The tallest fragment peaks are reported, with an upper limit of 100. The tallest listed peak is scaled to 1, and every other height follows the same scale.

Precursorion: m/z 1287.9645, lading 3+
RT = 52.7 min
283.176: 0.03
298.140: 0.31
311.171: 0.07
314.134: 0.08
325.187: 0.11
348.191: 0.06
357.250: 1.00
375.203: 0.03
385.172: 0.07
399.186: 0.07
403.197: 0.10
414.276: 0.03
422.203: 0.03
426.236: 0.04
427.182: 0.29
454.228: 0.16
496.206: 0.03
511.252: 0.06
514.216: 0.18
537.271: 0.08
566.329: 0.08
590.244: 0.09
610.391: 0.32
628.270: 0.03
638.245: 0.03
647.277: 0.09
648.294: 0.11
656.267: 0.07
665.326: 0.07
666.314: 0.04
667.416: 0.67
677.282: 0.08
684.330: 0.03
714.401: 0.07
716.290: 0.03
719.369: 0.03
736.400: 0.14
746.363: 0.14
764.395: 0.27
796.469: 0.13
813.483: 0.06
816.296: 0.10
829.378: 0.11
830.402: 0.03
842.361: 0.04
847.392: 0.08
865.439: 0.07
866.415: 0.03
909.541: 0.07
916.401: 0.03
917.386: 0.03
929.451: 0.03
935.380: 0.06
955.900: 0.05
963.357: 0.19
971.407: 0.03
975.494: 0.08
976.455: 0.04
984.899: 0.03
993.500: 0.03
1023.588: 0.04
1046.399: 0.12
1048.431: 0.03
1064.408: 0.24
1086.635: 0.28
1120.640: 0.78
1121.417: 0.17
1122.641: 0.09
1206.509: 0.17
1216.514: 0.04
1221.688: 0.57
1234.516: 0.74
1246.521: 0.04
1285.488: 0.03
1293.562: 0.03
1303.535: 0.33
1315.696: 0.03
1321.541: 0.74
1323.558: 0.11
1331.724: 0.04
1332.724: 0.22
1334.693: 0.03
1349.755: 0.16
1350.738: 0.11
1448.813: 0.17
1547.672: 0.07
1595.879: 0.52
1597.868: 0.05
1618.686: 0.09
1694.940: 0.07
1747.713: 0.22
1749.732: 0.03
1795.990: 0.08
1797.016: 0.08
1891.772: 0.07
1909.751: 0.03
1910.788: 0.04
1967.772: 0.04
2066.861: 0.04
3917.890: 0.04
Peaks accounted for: 357.250 y3 +PIK, 610.391 y6 +PGV, 667.416 y7 +G, 796.469 y8 +E, 909.541 y9 +L, 1023.588 y10 +N, 1120.640 y11 +P, 1221.688 y12 +T, 1349.755 y13 +Q, 1448.813 y14 +V, 1595.879 y15 +F, 1694.940 y16 +V, 1795.990 y17 +T, 656.267 b6, 816.296 b7 +C(cam), 963.357 b8 +F, 1064.408 b9 +T, 1121.417 b10 +G, 1234.516 b11 +L, 1321.541 b12 +S, 1618.686 b15 +PEA, 1747.713 b16 +E, 1910.788 b17 +Y, 955.900 b17^2+, 2066.861 b19 +GV, 1331.724 y13-18, 1332.724 y13-17, 638.245 b6-18, 1046.399 b9-18, 1216.514 b11-18, 1303.535 b12-18, 628.270 a6, 1293.562 a12, 298.140 PEA internal, 311.171 GPGV internal, 314.134 SPE internal, 325.187 PNL internal, 348.191 TVF internal, 375.203 FVQ internal, 385.172 SPEA internal, 426.236 VQTP internal, 427.182 PEAE internal, 454.228 PNLE internal, 511.252 PNLEG internal, 590.244 PEAEY internal
Leading candidate: GSETSH(cam)C(cam)FTGLSPEAEYGVTVFVQTPNLEGPGVPIK (prob. 45%); else (cam)-GSETSHC(cam)FTGLSPEAEYGVTVFVQTPNLEGPGVPIK (prob. 15%)
Observed mass: 3860.872 Da

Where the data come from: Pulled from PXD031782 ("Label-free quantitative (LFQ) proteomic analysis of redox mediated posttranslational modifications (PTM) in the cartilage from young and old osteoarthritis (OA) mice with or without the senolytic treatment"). Sample from Mus musculus. Sample conditions: strain: C57BL/6; material: knee joint cartilage; health: osteoarthritis (anterior cruciate ligament transection). Proteins were digested with trypsin. Tandem mass spectra were obtained on Q Exactive HF.